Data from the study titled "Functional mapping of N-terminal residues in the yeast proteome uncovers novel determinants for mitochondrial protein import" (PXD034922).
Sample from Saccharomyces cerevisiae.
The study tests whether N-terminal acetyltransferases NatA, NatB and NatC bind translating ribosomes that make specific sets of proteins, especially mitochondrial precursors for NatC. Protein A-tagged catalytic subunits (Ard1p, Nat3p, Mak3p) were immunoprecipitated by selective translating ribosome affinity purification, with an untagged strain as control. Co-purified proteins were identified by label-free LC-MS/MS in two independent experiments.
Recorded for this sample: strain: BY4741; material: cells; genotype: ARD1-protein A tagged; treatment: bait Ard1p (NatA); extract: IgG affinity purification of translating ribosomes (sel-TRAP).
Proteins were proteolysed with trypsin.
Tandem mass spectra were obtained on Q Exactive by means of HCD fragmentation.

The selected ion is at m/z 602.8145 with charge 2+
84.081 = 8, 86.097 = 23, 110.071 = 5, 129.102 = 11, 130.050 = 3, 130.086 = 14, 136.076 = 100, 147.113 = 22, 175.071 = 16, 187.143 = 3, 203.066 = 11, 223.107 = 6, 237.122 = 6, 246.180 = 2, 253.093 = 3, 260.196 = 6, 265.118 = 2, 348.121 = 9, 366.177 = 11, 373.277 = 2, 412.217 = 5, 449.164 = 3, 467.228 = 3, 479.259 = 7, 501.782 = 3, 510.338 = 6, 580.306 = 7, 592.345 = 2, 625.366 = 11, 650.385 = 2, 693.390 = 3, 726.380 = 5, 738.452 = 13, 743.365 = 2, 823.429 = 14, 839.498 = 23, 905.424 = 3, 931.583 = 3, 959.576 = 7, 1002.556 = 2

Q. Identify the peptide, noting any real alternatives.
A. DSYTLDHIIK
Confidence: 99%

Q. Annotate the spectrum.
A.
84.081 → K-NH3 immonium
86.097 → L/I immonium
110.071 → H immonium
129.102 → y1-H2O
130.086 → y1-NH3
136.076 → Y immonium
147.113 → y1
175.071 → a2
203.066 → b2
237.122 → YT-CO internal
253.093 → DH internal
260.196 → y2
265.118 → YT internal
348.121 → b3-H2O
366.177 → LDH internal
373.277 → y3
449.164 → b4-H2O
479.259 → LDHI internal
501.782 → y8²⁺
510.338 → y4
625.366 → y5
738.452 → y6
839.498 → y7
1002.556 → y8

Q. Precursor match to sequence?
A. The calculated m/z comes out at 602.8141, for an error of +0.7 ppm.

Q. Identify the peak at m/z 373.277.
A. Peak at m/z 373.277, assigned y3: the last 3 residues (IIK), charge 1+.

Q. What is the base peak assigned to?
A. Ion Y immonium is the peak at m/z 136.076: the immonium ion of tyrosine.